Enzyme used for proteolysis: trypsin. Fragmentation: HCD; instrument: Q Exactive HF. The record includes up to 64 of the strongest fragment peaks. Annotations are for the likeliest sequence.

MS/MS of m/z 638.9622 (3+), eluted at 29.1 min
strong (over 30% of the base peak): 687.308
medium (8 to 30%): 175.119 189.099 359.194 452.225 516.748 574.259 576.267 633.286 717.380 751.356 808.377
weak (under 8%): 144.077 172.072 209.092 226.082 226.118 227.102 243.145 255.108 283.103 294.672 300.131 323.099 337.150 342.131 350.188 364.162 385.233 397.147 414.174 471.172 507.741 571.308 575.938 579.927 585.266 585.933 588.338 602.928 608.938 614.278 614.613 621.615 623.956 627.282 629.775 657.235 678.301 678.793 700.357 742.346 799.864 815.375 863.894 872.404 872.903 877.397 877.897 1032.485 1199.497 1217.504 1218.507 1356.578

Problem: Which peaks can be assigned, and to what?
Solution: 175.12 y1 +R; 588.34 y4 +WAR; 294.67 y4(2+); 717.38 y5 +E; 359.19 y5(2+); 452.23 y7(2+) +AD; 1032.49 y8 +E; 516.75 y8(2+); 574.26 y9(2+) +D; 687.31 y11(2+) +PE; 751.36 y12(2+) +K; 808.38 y13(2+) +N; 872.40 y14(2+) +Q; 172.07 b1 +[Carbamidomethyl]-N; 300.13 b2 +Q; 414.17 b3 +N; 385.23 y3-NH3; 571.31 y4-NH3; 700.36 y5-NH3; 350.19 y5-H2O(2+); 815.38 y6-NH3; 507.74 y8-H2O(2+); 629.78 y10-H2O(2+); 1356.58 y11-NH3; 678.30 y11-H2O(2+); 678.79 y11-NH3(2+); 742.35 y12-H2O(2+); 799.86 y13-NH3(2+); 863.89 y14-NH3(2+); 283.10 b2-NH3; 397.15 b3-NH3; 144.08 a1; 633.29 precursor-NH3(3+); 209.09 PE-H2O internal; 227.10 PE internal; 243.15 NK internal; 342.13 PED internal; 471.17 PEDE internal; 657.24 PEDEAD internal; 872.90 y14(2+) iso1

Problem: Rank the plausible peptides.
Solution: [Carbamidomethyl]-NQNKPEDEADEWARR
Confidence: 85%
Runners-up: none close